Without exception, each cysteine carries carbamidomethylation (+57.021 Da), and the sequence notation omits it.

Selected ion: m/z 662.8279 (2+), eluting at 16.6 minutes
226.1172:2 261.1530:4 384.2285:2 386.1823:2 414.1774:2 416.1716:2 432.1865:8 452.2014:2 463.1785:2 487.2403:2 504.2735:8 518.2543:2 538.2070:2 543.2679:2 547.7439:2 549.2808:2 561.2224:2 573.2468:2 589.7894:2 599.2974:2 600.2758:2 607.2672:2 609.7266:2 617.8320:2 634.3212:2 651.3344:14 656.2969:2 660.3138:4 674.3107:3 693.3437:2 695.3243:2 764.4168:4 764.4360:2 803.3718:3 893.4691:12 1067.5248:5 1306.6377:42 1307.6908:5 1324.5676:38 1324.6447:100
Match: no reliable match

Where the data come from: Proteolytic enzyme: trypsin.